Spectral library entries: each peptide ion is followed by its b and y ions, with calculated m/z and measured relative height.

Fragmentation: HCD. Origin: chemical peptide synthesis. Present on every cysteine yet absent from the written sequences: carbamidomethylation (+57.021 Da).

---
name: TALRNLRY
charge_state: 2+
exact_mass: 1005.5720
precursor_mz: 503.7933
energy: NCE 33
mz_values: [173.092,182.081,286.176,338.182,361.209,413.256,417.751,442.277,451.266,453.269,556.320,565.309,669.404]
intensity_values: [1000,916,70,169,56,972,225,225,268,113,239,690,493]
annotation: ["b_2","y_1","b_3","y_2","y_5^2+","b_7^2+","y_6^2+","b_4","y_3","y_7^2+","b_5","y_4","b_6"]

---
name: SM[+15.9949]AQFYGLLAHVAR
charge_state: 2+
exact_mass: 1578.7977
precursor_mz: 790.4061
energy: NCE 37
mz_values: [175.119,235.075,246.156,306.112,345.224,434.170,482.283,553.320,666.405,779.489,836.510,999.573,1146.642,1274.700,1345.738]
intensity_values: [500,860,150,320,130,140,150,410,380,140,880,1000,840,230,400]
annotation: ["y_1","b_2","y_2","b_3","y_3","b_4","y_4","y_5","y_6","y_7","y_8","y_9","y_10","y_11","y_12"]

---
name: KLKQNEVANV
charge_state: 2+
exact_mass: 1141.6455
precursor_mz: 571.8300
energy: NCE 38
mz_values: [118.086,232.129,242.186,303.166,306.695,370.281,371.216,420.751,456.269,498.340,513.291,612.383,741.425,840.494,901.474,911.531,1025.574]
intensity_values: [333,1000,348,167,91,303,455,333,167,167,167,242,909,682,121,757,242]
annotation: ["y_1","y_2","b_2","y_3","b_5^2+","b_3","b_6^2+","b_7^2+","b_8^2+","b_4","b_9^2+","b_5","b_6","b_7","y_8","b_8","b_9"]

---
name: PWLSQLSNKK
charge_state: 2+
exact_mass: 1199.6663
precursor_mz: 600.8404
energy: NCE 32
mz_values: [147.113,275.208,284.139,389.251,397.223,459.274,476.283,484.255,552.314,589.367,612.314,717.425,725.398,804.457,812.430,917.541,926.473,1054.568,1103.621]
intensity_values: [200,60,1000,70,190,30,160,50,200,110,50,90,40,610,10,810,20,30,270]
annotation: ["y_1","y_2","b_2","y_3","b_3","y_8^2+","y_4","b_4","y_9^2+","y_5","b_5","y_6","b_6","y_7","b_7","y_8","b_8","b_9","y_9"]

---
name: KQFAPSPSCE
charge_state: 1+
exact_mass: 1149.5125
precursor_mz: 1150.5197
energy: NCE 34
mz_values: [257.161,308.091,395.123,404.229,475.266,492.176,572.319,579.208,659.351,676.261,747.298,843.436,894.366,1003.467]
intensity_values: [40,190,70,40,180,1000,30,160,160,760,190,20,30,20]
annotation: ["b_2","y_2","y_3","b_3","b_4","y_4","b_5","y_5","b_6","y_6","y_7","b_8","y_8","b_9"]

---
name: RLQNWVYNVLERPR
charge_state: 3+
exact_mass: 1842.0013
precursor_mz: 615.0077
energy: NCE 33
mz_values: [175.119,214.640,272.172,349.690,512.294,523.791,587.312,670.399,698.373,769.468,786.426,787.415,797.442,843.957,883.511,960.505,1046.574,1074.548,1415.743]
intensity_values: [400,600,400,200,600,200,200,600,600,400,200,400,1000,800,400,400,400,400,200]
annotation: ["y_1","y_3^2+","y_2","b_5^2+","b_4","y_8^2+","b_9^2+","y_5","b_5","y_6","b_12^2+","y_12^2+","b_6","y_13^2+","y_7","b_7","y_8","b_8","b_11"]

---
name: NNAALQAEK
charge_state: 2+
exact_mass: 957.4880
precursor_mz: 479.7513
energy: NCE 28
mz_values: [147.113,229.093,276.155,300.130,347.193,365.708,371.167,422.730,475.251,588.335,659.372,730.409,844.452]
intensity_values: [217,630,109,348,239,22,22,43,239,674,1000,891,87]
annotation: ["y_1","b_2","y_2","b_3","y_3","y_7^2+","b_4","y_8^2+","y_4","y_5","y_6","y_7","y_8"]

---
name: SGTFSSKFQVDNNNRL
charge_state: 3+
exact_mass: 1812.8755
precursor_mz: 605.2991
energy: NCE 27
mz_values: [132.102,145.061,246.108,288.203,393.177,402.246,516.289,535.269,560.281,624.328,630.332,667.844,711.360,745.359,784.894,835.418,844.427,863.929,970.463,972.486,1119.554]
intensity_values: [354,122,281,61,73,134,195,61,49,244,585,573,915,1000,598,146,500,122,134,281,354]
annotation: ["y_1","b_2","b_3","y_2","b_4","y_3","y_4","b_10^2+","y_9^2+","y_10^2+","y_5","y_11^2+","y_12^2+","y_6","y_13^2+","y_14^2+","y_7","y_15^2+","b_9","y_8","y_9"]